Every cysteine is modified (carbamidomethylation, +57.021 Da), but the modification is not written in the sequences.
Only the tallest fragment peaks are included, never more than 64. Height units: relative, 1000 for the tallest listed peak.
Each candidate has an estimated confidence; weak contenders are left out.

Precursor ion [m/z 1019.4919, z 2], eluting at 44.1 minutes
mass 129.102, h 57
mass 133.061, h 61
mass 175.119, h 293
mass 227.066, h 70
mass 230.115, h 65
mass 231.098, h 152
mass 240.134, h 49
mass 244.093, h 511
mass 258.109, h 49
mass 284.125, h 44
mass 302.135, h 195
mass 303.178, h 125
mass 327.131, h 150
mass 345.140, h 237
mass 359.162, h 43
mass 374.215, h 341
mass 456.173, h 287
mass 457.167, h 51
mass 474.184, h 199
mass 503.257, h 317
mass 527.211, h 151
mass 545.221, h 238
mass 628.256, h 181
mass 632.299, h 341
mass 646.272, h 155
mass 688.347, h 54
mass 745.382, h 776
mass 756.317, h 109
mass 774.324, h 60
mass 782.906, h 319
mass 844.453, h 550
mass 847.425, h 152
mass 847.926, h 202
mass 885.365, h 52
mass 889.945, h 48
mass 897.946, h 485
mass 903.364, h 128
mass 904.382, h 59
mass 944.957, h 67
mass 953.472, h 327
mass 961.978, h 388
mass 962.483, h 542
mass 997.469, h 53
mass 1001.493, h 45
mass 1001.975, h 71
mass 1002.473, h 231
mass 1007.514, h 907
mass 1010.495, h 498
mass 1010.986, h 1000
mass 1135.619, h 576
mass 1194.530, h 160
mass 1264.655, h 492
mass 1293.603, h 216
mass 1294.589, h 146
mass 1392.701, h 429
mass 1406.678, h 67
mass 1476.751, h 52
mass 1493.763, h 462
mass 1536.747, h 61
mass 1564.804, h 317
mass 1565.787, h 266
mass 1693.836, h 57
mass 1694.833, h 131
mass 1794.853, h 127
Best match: DQTEATQEKYVLEEAQR
Assignment confidence: almost certain, 99%
Formula: C85H136N24O34
Share of listed intensity explained: 90%
Protein match: Oxysterol-binding protein-related protein 8 (OSBPL8, Q9BZF1)
Organism: Homo sapiens
Precursor neutral mass: 2036.969 Da
Annotation: 175.119 is y1, 303.178 is y2, 374.215 is y3, 503.257 is y4, 632.299 is y5, 745.382 is y6, 844.453 is y7, 1007.514 is y8, 1135.619 is y9, 1264.655 is y10, 1392.701 is y11, 1493.763 is y12, 1564.804 is y13, 782.906 is y13^2, 1693.836 is y14, 847.425 is y14^2, 897.946 is y15^2, 961.978 is y16^2, 244.093 is b2, 345.140 is b3, 474.184 is b4, 545.221 is b5, 646.272 is b6, 774.324 is b7, 903.364 is b8, 1194.530 is b10, 1293.603 is b11, 1406.678 is b12, 688.347 is y11-17^2, 1476.751 is y12-17, 953.472 is y16-17^2, 227.066 is b2-17, 327.131 is b3-18, 456.173 is b4-18, 527.211 is b5-18, 628.256 is b6-18, 756.317 is b7-18, 885.365 is b8-18, 1010.495 is p-18^2, 1010.986 is p-17^2, 230.115 is internal QT, 231.098 is internal TE, 258.109 is internal QE, 284.125 is internal TEA-18, 302.135 is internal TEA, 847.926 is y14^2+i, 962.483 is y16^2+i

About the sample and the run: The biological source of the sample is Homo sapiens. The sample: extract: whole proteome; method: triplex SILAC (light/medium/heavy), basic reversed-phase fractionation, Q Exactive; silac mix: light DMSO, medium lenalidomide 1 uM, heavy lenalidomide 10 uM; fraction: 07. Protease for the digest: trypsin. The fragments were produced by HCD.